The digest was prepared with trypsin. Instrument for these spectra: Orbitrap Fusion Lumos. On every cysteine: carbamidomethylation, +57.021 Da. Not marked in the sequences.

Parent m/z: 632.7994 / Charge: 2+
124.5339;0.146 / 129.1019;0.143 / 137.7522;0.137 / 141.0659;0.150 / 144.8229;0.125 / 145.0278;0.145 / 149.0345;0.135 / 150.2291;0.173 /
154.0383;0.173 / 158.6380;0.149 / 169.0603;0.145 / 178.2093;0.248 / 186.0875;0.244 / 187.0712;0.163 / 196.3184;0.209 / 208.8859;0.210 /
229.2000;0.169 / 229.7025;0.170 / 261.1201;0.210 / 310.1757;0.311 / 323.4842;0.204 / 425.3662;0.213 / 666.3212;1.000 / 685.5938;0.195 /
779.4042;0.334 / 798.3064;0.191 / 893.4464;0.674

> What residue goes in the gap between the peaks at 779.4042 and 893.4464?
Subtraction gives 114.0422, which matches the residue mass of asparagine (N) (114.0429).

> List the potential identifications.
{"ADGQNLNNQYK": "secure"}

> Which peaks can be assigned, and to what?
129.1019 y1-H2O | 169.0603 b2-H2O | 186.0875 int. GQ | 187.0712 b2 | 310.1757 y2 | 666.3212 y5 | 779.4042 y6 | 893.4464 y7

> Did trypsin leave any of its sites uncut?
No missed sites.

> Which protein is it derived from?
Gingipain domain-containing protein (Fjoh_1556, A5FJM8), residues 804 to 814.

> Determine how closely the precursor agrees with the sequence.
The error is -0.1 ppm relative to the theoretical m/z of 632.7995.